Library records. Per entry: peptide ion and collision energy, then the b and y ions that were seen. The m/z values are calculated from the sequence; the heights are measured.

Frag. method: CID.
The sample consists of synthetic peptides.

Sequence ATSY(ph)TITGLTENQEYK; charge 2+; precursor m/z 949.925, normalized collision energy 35
• 310.176;5 (y2)
• 439.219;4 (y3)
• 503.154;2 (b4)
• 512.751;1 (y8++)
• 567.277;8 (y4)
• 604.201;3 (b5)
• 681.320;38 (y5)
• 698.851;17 (y12++)
• 717.286;9 (b6)
• 810.363;32 (y6)
• 818.333;15 (b7)
• 820.366;4 (y13++)
• 863.882;13 (y14++)
• 875.355;10 (b8)
• 911.411;100 (y7)
• 914.406;7 (y15++)
• 988.439;25 (b9)
• 1024.495;18 (y8)
• 1081.516;84 (y9)
• 1089.486;8 (b10)
• 1182.564;77 (y10)
• 1218.529;7 (b11)
• 1295.648;15 (y11)
• 1332.572;6 (b12)
• 1396.695;14 (y12)
• 1460.630;4 (b13)
• 1589.673;8 (b14)
• 1752.736;7 (b15)

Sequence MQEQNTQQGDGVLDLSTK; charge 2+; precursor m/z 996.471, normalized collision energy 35
• 335.193;31 (y3)
• 448.277;58 (y4)
• 474.256;24 (y9++)
• 502.767;17 (y10++)
• 517.208;22 (b4)
• 563.304;53 (y5)
• 566.796;19 (y11++)
• 630.825;16 (y12++)
• 631.250;21 (b5)
• 676.388;70 (y6)
• 681.349;12 (y13++)
• 732.298;19 (b6)
• 738.370;14 (y14++)
• 775.456;4 (y7)
• 802.400;27 (y15++)
• 832.477;100 (y8)
• 860.357;32 (b7)
• 866.921;10 (y16++)
• 930.950;22 (y17++)
• 947.504;32 (y9)
• 988.415;48 (b8)
• 1004.526;20 (y10)
• 1045.437;19 (b9)
• 1132.584;46 (y11)
• 1160.464;43 (b10)
• 1217.485;12 (b11)
• 1260.643;53 (y12)
• 1316.554;4 (b12)
• 1361.691;33 (y13)
• 1429.638;37 (b13)
• 1475.734;27 (y14)
• 1544.665;24 (b14)
• 1603.792;9 (y15)
• 1657.749;17 (b15)
• 1732.835;4 (y16)
• 1744.781;14 (b16)
• 1845.828;9 (b17)

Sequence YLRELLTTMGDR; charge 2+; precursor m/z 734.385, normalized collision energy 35
• 277.155;4 (b2)
• 290.146;2 (y2)
• 347.167;4 (y3)
• 433.256;16 (b3)
• 445.261;1 (b7++)
• 453.739;2 (y8++)
• 478.208;11 (y4)
• 495.785;3 (b8++)
• 518.261;1 (y9++)
• 561.305;4 (b9++)
• 562.298;18 (b4)
• 579.255;16 (y5)
• 589.816;2 (b10++)
• 596.311;17 (y10++)
• 647.329;5 (b11++)
• 652.853;6 (y11++)
• 675.382;13 (b5)
• 680.303;45 (y6)
• 788.466;23 (b6)
• 793.387;39 (y7)
• 889.514;14 (b7)
• 906.471;41 (y8)
• 990.562;12 (b8)
• 1035.514;55 (y9)
• 1121.602;18 (b9)
• 1178.624;7 (b10)
• 1293.651;100 (b11)

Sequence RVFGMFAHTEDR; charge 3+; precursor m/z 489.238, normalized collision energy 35
• 175.119;27 (y1)
• 290.146;45 (y2)
• 329.151;47 (y5++)
• 364.670;11 (y6++)
• 369.691;3 (b6++)
• 403.245;2 (b3)
• 405.210;6 (b7++)
• 419.188;23 (y3)
• 438.204;8 (y7++)
• 460.267;23 (b4)
• 473.739;30 (b8++)
• 503.724;4 (y8++)
• 520.236;100 (y4)
• 524.263;23 (b9++)
• 532.235;3 (y9++)
• 588.785;18 (b10++)
• 591.307;50 (b5)
• 605.769;4 (y10++)
• 646.298;63 (b11++)
• 655.303;11 (y11++)
• 657.295;53 (y5)
• 728.332;17 (y6)
• 738.376;45 (b6)
• 809.413;84 (b7)
• 875.401;3 (y7)
• 946.472;1 (b8)

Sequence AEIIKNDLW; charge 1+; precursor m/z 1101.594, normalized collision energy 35
• 314.171;4 (b3)
• 427.255;11 (b4)
• 555.350;4 (b5)
• 669.393;16 (b6)
• 675.346;36 (y5)
• 784.420;41 (b7)
• 788.430;23 (y6)
• 897.504;100 (b8)
• 901.514;16 (y7)